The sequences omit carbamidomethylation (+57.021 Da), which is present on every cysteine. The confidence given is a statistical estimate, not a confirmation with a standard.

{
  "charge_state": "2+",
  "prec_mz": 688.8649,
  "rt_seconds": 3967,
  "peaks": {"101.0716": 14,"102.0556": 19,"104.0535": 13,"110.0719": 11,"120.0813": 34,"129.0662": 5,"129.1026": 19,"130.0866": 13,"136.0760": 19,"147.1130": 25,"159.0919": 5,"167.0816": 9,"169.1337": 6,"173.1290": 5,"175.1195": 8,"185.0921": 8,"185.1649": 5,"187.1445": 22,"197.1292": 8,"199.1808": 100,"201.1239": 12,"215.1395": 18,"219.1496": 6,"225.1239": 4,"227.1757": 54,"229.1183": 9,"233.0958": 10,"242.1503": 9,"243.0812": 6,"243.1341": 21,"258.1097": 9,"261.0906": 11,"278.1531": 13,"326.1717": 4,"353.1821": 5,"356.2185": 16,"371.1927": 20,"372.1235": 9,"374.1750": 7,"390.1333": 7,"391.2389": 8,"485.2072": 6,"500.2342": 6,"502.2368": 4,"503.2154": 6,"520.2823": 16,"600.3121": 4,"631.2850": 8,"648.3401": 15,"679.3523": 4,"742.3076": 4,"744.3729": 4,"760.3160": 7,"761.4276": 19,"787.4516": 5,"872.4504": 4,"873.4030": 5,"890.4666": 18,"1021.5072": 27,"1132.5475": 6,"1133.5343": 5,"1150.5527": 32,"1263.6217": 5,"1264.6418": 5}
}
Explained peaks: y1+ at 147.1130, y2+ at 278.1531, y3+ at 391.2389, y4+ at 520.2823, y5+ at 648.3401, y6+ at 761.4276, y7+ at 890.4666, y8+ at 1021.5072, y9+ at 1150.5527, y10+ at 1263.6217, b2+ at 227.1757, b3+ at 356.2185, y1-H2O+ at 129.1026, y1-NH3+ at 130.0866, y7-H2O+ at 872.4504, y9-H2O+ at 1132.5475, y9-NH3+ at 1133.5343, a2+ at 199.1808, int LE-CO at 215.1395, int LE-H2O at 225.1239, int EM-CO at 233.0958, int LQ at 242.1503, int EM-H2O at 243.0812, int LE at 243.1341, int QE at 258.1097, int EM at 261.0906, int ELQ-H2O at 353.1821, int ELQ at 371.1927, int EME-H2O at 372.1235, int LEM at 374.1750, int EME at 390.1333, int ELQE at 500.2342, int MELQ at 502.2368, int LEME at 503.2154, imm Q at 101.0716, imm E at 102.0556, imm M at 104.0535
Ranking:
1) LLEMELQEIMK, probability 0.99
Chemical formula: C60H105N13O19S2
Error: +4.5 ppm
Matched intensity: 72%
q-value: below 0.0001
Precursor neutral mass: 1375.715 Da
Residues whose order the peaks leave open: none

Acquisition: The protease here was trypsin. Fragment ions were generated by HCD.